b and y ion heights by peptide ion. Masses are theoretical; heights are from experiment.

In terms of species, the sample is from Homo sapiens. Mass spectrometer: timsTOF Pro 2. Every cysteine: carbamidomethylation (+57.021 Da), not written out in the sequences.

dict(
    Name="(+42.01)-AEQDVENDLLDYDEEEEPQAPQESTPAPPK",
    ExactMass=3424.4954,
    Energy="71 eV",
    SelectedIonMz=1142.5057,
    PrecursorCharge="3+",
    mz=[1978.888, 1949.777, 1863.861, 1820.734, 1734.818, 1691.692, 1605.776, 1528.181, 1476.733, 1470.667, 1447.622, 1421.133, 1356.612, 1347.690, 1299.590, 1284.559, 1250.638, 1242.077, 1185.535, 1169.532, 1128.993, 1122.579, 1071.479, 1056.448, 1051.542, 954.489, 943.364, 867.913, 828.337, 826.430, 803.391, 738.870, 714.294, 697.388, 674.349, 610.356, 585.251, 561.793, 526.275, 509.308, 486.183, 477.748, 412.255, 371.156, 341.218, 244.166, 243.098],
    intensity=[1.0, 2.5, 2.6, 5.5, 4.4, 3.4, 5.3, 6.0, 7.4, 8.6, 3.5, 6.2, 7.0, 30.4, 5.8, 6.0, 3.2, 13.7, 5.5, 19.8, 9.8, 12.4, 7.8, 24.7, 34.1, 5.6, 20.8, 5.8, 6.7, 12.6, 5.8, 10.8, 18.9, 24.0, 73.9, 26.5, 75.9, 9.1, 12.4, 41.9, 75.3, 1.0, 5.3, 13.2, 100.0, 36.1, 14.7],
    label=["y18", "b16", "y17", "b15", "y16", "b14", "y15", "y27^2+", "y14", "y26^2+", "b12", "y25^2+", "y24^2+", "y13", "y23^2+", "b11", "y12", "y22^2+", "y21^2+", "b10", "y20^2+", "y11", "y19^2+", "b9", "y10", "y9", "b8", "y16^2+", "b7", "y8", "y15^2+", "y14^2+", "b6", "y7", "y13^2+", "y6", "b5", "y11^2+", "y10^2+", "y5", "b4", "y9^2+", "y4", "b3", "y3", "y2", "b2"]
)

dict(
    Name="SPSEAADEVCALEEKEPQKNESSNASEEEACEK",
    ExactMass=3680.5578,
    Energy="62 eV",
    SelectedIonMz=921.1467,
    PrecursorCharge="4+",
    mz=[1936.819, 1745.753, 1711.708, 1705.728, 1583.613, 1512.656, 1488.616, 1469.570, 1448.135, 1394.614, 1359.573, 1340.527, 1318.585, 1283.067, 1253.495, 1230.531, 1226.524, 1171.526, 1166.463, 1162.003, 1117.447, 1097.482, 1052.420, 1046.410, 1033.434, 981.383, 968.913, 921.907, 894.351, 886.379, 873.380, 787.310, 765.308, 658.268, 636.266, 627.251, 543.241, 507.223, 472.204, 436.186, 401.167, 383.158, 276.155, 272.124, 254.115, 185.092],
    intensity=[13.4, 20.3, 10.5, 23.8, 26.2, 13.4, 46.5, 20.3, 14.5, 30.8, 15.1, 13.4, 30.8, 30.8, 15.7, 40.7, 18.6, 22.7, 26.2, 37.2, 38.4, 30.2, 12.2, 22.7, 38.4, 59.3, 44.2, 60.4, 40.1, 27.3, 40.7, 100.0, 55.2, 50.6, 59.3, 42.4, 24.4, 51.2, 61.6, 45.9, 29.7, 70.9, 64.6, 33.1, 32.0, 48.3],
    label=["y17", "b16", "y15", "y30^2+", "y14", "y26^2+", "b14", "y13", "y25^2+", "b26^2+", "b13", "y12", "y23^2+", "y22^2+", "y11", "b12", "y21^2+", "b21^2+", "y10", "y20^2+", "b11", "y19^2+", "y9", "b10", "y18^2+", "y8", "y17^2+", "b17^2+", "y7", "b9", "b16^2+", "b8", "y6", "b7", "y5", "y11^2+", "b6", "y4", "b5", "y3", "b4", "y6^2+", "y2", "b3", "y4^2+", "b2"]
)

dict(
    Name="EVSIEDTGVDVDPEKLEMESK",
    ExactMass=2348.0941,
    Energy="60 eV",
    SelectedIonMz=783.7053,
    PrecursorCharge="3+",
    mz=[1920.874, 1419.667, 1304.640, 1205.572, 1102.002, 1090.545, 1060.999, 1017.483, 960.941, 930.441, 928.444, 896.419, 864.450, 838.906, 788.382, 736.355, 623.271, 558.277, 494.228, 363.187, 229.118],
    intensity=[31.0, 64.0, 25.0, 10.0, 37.0, 61.0, 49.0, 51.0, 27.0, 50.0, 30.0, 100.0, 44.0, 47.0, 85.0, 37.0, 48.0, 19.0, 19.0, 20.0, 58.0],
    label=["y17", "y12", "y11", "y10", "b20^2+", "y9", "y19^2+", "y18^2+", "y17^2+", "b9", "b17^2+", "y16^2+", "y7", "y15^2+", "y14^2+", "y6", "y5", "b5", "y4", "y3", "b2"]
)

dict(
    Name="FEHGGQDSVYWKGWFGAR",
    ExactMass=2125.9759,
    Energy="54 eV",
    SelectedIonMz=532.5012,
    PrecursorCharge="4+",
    mz=[1170.584, 1120.469, 1007.521, 957.406, 858.338, 821.442, 771.306, 693.347, 656.279, 636.325, 585.796, 528.220, 471.199, 450.246, 414.177, 411.224, 303.178, 277.118, 246.156, 236.103, 175.119],
    intensity=[7.0, 8.5, 23.2, 9.9, 10.8, 37.3, 13.3, 100.0, 9.6, 9.1, 18.1, 23.2, 20.3, 32.8, 33.3, 17.8, 21.0, 8.5, 8.9, 12.8, 10.4],
    label=["y9", "b10", "y8", "b9", "b8", "y7", "b7", "y6", "b6", "y5", "y9^2+", "b5", "b4", "y4", "b3", "y7^2+", "y3", "b2", "y2", "b4^2+", "y1"]
)

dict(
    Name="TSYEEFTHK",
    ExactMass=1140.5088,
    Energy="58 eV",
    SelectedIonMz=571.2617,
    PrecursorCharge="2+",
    mz=[1040.468, 953.436, 790.373, 757.304, 661.330, 610.235, 532.288, 481.193, 385.219, 352.150, 284.172, 189.087],
    intensity=[20.4, 14.4, 100.0, 13.6, 52.7, 19.1, 46.7, 31.1, 89.3, 21.7, 72.6, 20.9],
    label=["y8", "y7", "y6", "b6", "y5", "b5", "y4", "b4", "y3", "b3", "y2", "b2"]
)

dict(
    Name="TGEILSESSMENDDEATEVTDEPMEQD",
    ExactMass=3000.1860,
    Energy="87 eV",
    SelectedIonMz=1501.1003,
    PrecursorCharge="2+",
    mz=[1966.734, 1938.776, 1837.692, 1809.733, 1708.685, 1637.648, 1608.622, 1508.606, 1493.595, 1393.579, 1364.552, 1293.515, 1278.552, 1192.467, 1164.509, 1063.425, 1035.466, 964.356, 904.426, 863.309, 817.394, 748.282, 730.362, 619.239, 601.319, 522.186, 514.287, 401.203, 391.146, 288.119, 262.103],
    intensity=[10.0, 1.8, 8.3, 4.5, 11.6, 7.9, 9.1, 10.2, 16.3, 7.7, 5.9, 3.7, 5.1, 10.6, 1.8, 21.3, 8.7, 15.6, 4.3, 11.8, 8.9, 16.9, 13.0, 100.0, 10.4, 20.3, 12.8, 15.4, 13.0, 17.1, 18.5],
    label=["y17", "b18", "y16", "b17", "b16", "b15", "y14", "b14", "y13", "b13", "y12", "y11", "b12", "y10", "b11", "y9", "b10", "y8", "b9", "y7", "b8", "y6", "b7", "y5", "b6", "y4", "b5", "b4", "y3", "b3", "y2"]
)